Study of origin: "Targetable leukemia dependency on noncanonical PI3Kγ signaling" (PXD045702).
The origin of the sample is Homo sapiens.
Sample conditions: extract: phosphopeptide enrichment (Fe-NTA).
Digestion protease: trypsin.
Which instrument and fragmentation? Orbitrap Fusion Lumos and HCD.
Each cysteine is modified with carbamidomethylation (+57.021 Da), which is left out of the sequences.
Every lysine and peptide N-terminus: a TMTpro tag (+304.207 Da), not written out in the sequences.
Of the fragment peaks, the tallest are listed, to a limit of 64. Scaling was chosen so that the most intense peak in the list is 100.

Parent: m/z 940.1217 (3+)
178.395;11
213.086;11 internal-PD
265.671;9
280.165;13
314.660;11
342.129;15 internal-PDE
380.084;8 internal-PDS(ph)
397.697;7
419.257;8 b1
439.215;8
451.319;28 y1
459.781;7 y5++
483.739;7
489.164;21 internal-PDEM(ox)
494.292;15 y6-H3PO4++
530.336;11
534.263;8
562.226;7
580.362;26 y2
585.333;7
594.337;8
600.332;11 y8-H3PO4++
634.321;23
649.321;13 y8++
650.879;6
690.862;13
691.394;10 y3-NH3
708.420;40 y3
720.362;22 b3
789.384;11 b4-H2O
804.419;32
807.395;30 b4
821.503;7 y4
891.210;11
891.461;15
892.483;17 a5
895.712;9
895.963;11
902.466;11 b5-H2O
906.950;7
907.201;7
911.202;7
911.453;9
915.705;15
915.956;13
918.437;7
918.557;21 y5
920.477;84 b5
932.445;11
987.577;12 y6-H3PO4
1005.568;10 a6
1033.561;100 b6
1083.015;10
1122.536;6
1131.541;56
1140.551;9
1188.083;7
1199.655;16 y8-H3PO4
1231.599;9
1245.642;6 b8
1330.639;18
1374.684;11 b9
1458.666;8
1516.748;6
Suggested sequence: NWDSLIPDEM(ox)PDS(ph)PIQEK (confidence 99%)
Mods: oxidation on M10 and phosphorylation on S13
Mass error: +0.1 ppm
Explained intensity: 57%
Bonds covered: 13 of 17
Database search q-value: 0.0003
Protein match: Pericentrin (PCNT, O95613)
Protein positions: 2165-2182
Protein's organism: Homo sapiens
Observed mass: 2817.343 Da
Order not shown by the fragments: W2-D3, P7-D8, P11-S13